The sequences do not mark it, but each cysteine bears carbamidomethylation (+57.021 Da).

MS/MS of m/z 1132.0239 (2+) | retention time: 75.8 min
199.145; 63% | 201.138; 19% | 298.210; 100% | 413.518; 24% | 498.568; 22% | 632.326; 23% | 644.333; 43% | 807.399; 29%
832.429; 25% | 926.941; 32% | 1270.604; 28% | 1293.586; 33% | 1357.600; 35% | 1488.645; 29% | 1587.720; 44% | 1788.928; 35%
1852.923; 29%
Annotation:
m/z 1587.720: y15
m/z 644.333: y6
m/z 1357.600: y13
m/z 1488.645: y14
m/z 807.399: y7
Possible peptides:
  DLYGNIVMSGGTTM[Oxidation]YPGISDR | fairly high, 90%
Mods: oxidation on M14; Precursor mass error: +1.6 ppm; Matched intensity: 29%; Cleavages seen: 5 of 20; Protein: Actin, gamma (ASPBRDRAFT_46489, A0A1L9UBY1); Residues: 292-312; Organism: Aspergillus brasiliensis; Neutral mass: 2262.033 Da; Order not fixed by the main ion series: D1-I6, S9-M14, P16-R21

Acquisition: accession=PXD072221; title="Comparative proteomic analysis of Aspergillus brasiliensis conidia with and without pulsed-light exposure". Source species: Aspergillus brasiliensis CBS 101740. The digesting enzyme was trypsin. Which instrument? Q Exactive HF.